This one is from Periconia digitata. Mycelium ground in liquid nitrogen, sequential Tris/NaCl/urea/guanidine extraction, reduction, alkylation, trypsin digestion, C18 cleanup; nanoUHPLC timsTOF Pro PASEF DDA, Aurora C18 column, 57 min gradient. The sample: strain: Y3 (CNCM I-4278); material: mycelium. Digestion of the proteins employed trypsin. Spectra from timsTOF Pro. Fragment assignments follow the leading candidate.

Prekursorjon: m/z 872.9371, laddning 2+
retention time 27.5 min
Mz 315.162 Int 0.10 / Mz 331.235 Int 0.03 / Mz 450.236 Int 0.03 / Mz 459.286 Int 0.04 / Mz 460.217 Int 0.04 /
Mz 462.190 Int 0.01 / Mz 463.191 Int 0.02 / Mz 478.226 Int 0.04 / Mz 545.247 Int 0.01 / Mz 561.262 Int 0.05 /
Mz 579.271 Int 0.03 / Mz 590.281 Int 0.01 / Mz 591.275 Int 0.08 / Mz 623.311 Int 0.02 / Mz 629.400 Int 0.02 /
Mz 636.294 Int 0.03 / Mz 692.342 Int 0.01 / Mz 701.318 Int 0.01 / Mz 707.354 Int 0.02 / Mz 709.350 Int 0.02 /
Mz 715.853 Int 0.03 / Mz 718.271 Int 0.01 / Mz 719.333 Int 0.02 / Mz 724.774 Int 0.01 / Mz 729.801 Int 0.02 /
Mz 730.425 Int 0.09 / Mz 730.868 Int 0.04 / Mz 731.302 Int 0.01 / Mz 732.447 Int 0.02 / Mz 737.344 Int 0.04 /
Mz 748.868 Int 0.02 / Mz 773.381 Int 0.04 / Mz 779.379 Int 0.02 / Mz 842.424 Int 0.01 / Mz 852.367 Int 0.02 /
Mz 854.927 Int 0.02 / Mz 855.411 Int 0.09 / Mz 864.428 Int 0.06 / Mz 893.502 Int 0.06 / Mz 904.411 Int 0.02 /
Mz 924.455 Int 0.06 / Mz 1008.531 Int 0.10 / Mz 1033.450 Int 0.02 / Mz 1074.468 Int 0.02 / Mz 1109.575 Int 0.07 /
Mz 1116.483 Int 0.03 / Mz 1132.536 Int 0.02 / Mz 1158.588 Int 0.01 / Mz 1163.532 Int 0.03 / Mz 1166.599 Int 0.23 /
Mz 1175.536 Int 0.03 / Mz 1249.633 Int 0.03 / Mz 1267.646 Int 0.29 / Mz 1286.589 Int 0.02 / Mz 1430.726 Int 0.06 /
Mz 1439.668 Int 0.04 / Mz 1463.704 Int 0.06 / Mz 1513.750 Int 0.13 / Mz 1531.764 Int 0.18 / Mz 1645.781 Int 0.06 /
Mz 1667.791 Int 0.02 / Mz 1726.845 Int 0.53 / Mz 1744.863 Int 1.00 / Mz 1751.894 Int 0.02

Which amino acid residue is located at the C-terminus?
Residue: lysine (K).

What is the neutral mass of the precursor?
It comes to 1743.860 Da, via (m/z − 1.00728) × 2.

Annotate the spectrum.
b3 = 315.162 | y3 = 331.235 | y4 = 459.286 | b4-H2O = 460.217 | b4 = 478.226 | b5-H2O = 561.262 | b5 = 579.271 | y6 = 629.400 | b6 = 636.294 | y13-NH3 2+ = 707.354 | a7 = 709.350 | y13 2+ = 715.853 | b7-H2O = 719.333 | b7 = 737.344 | b8 = 852.367 | parent-NH3 2+ = 864.428 | y8 = 893.502 | y9 = 1008.531 | y10 = 1109.575 | b10 = 1116.483 | y11 = 1166.599 | y12-H2O = 1249.633 | y12 = 1267.646 | b12 = 1286.589 | y13 = 1430.726 | y14-H2O = 1513.750 | y14 = 1531.764 | y15 = 1645.781 | parent = 1744.863

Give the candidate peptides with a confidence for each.
VNTYTGTDYTGIQALK [secure, 99%]